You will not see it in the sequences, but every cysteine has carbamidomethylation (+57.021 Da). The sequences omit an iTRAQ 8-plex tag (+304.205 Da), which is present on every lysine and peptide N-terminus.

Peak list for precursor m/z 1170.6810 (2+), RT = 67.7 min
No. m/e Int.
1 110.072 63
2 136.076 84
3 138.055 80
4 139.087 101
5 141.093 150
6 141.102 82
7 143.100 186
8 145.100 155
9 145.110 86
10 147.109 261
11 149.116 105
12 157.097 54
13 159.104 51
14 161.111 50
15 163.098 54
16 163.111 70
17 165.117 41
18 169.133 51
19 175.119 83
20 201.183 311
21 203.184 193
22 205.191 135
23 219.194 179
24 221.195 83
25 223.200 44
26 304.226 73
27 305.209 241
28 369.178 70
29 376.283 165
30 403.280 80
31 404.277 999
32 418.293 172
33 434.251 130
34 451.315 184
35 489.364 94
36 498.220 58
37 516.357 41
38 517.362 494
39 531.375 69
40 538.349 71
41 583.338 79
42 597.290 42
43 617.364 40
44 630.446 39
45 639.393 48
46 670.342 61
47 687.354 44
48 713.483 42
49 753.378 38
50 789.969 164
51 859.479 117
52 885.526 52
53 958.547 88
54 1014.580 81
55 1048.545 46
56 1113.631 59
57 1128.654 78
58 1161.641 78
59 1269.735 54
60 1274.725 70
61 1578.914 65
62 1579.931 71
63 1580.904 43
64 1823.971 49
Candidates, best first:
* VLPVGDEVVGIVGYTSK	secure, 99%
Calculated monoisotopic mass: 2339.3562 Da
Mass error: -3.7 ppm
Intensity explained: 42%
Bond coverage: 13 of 16
Species: Homo sapiens
Stretches of unproven order: P3-V4, G5-D6, G13-Y14
Peak assignments: Y immonium (136.076) | whole tag (305.209) | a1 (376.283) | b1 (404.277) | y1 (451.315) | a2 (489.364) | int(PVGDE) (498.220) | b2 (517.362) | y2 (538.349) | y3 (639.393) | b4 (713.483) | y5 (859.479) | b6 (885.526) | y6 (958.547) | b7 (1014.580) | b8 (1113.631) | y8 (1128.654) | b10 (1269.735) | y15 (1823.971)

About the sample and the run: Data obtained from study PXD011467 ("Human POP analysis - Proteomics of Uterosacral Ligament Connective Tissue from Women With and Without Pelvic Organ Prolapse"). Source species: Homo sapiens. Recorded for this sample: material: uterosacral ligament connective tissue. The proteins underwent trypsin digestion. MS instrument: Q Exactive.